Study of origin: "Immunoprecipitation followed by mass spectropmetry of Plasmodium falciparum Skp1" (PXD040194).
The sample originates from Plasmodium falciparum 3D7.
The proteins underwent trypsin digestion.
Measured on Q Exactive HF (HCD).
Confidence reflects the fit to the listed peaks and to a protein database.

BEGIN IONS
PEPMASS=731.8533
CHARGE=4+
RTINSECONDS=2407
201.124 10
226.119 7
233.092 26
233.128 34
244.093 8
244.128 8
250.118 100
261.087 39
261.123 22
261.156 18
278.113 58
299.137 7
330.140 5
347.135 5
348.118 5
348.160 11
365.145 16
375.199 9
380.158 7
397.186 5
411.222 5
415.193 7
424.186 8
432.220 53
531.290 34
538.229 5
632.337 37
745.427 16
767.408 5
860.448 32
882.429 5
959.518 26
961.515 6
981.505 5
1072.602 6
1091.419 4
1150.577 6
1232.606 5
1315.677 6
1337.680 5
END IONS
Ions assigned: 261.156 y2 +NK, 375.199 y3 +N, 432.220 y4 +G, 531.290 y5 +V, 632.337 y6 +T, 745.427 y7 +L, 882.429 y8 +D(na), 981.505 y9 +V, 1337.680 y12 +DQI, 1150.577 y20^2, 278.113 b2 +NY, 365.145 b3 +S, 244.128 y2-NH3, 415.193 y4-NH3, 261.087 b2-NH3, 347.135 b3-H2O, 348.118 b3-NH3, 250.118 a2, 201.124 internal TV, 233.128 internal PY-CO, 244.093 internal DQ, 261.123 internal PY, 424.186 internal PYY, 538.229 internal PYYN
Candidate sequences:
1. NYSPYYNTIDDLKDQIVDLTVGNNK + a sodium ion in place of a proton (+21.982 Da) (site open) [90%]
From protein: Keratin, type I cytoskeletal 9 (KRT9, P35527)
Location: 200-224